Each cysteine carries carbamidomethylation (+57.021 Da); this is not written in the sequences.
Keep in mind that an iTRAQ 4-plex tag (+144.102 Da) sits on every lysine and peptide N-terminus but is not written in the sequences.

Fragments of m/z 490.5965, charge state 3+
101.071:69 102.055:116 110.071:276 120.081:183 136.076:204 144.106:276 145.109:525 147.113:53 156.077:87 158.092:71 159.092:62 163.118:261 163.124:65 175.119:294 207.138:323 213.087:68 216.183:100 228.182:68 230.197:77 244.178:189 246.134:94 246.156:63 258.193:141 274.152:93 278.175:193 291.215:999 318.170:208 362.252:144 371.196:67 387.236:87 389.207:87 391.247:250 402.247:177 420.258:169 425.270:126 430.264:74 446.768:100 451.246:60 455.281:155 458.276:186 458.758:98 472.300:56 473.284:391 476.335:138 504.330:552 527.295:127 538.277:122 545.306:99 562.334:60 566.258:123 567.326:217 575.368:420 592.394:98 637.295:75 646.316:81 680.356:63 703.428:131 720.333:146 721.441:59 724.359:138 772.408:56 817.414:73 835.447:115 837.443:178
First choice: IEASQTEFEK [very high]
Theoretical neutral mass: 1468.7653 Da
Precursor mass error: +1.6 ppm
Protein: Protein transport protein Sec31A (Sec31a, Q3UPL0)
Neutral mass: 1468.768 Da
Stretches of unproven order: Q5-E7
Ion assignments:
291.22  y1+
420.26  y2+
567.33  y3+
258.19  b1+
387.24  b2+
458.28  b3+
545.31  b4+
402.25  y2-H2O+
527.30  b4-H2O+
230.20  a1+
101.07  Imm-Q
102.06  Imm-E
120.08  Imm-F
145.11  whole tag

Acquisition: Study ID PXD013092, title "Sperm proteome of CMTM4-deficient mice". The sample material stems from Mus musculus. Sample conditions: material: sperm; itraq mix: Cmtm4 knockout and wild type. Cleaved with trypsin. Data acquired on Q Exactive.